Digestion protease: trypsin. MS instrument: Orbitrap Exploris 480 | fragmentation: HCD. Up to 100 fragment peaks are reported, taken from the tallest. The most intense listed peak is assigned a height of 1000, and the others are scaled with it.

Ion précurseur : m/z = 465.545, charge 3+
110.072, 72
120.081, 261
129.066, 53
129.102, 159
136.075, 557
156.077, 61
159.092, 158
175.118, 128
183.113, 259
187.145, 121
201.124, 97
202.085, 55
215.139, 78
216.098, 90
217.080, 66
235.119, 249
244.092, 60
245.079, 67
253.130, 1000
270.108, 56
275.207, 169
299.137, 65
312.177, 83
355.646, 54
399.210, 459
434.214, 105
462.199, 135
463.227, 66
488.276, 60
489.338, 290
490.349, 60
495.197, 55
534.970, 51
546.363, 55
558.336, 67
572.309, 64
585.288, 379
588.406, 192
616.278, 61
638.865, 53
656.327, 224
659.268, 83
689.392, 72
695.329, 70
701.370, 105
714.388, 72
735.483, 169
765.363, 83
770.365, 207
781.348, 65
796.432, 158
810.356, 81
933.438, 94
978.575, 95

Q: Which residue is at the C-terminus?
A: Arginine, written R.

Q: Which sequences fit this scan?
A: YPSNYNAWSHR
Chance of being right: 0.99
Not ruled out: n/a

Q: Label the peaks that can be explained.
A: 175.118 (y1), 312.177 (y2), 399.210 (y3), 585.288 (y4), 656.327 (y5), 770.365 (y6), 933.438 (y7), 616.278 (y10²⁺), 462.199 (b4), 810.356 (b7), 299.137 (internal PSN), 110.072 (Imm-H), 136.075 (Imm-Y), 159.092 (Imm-W)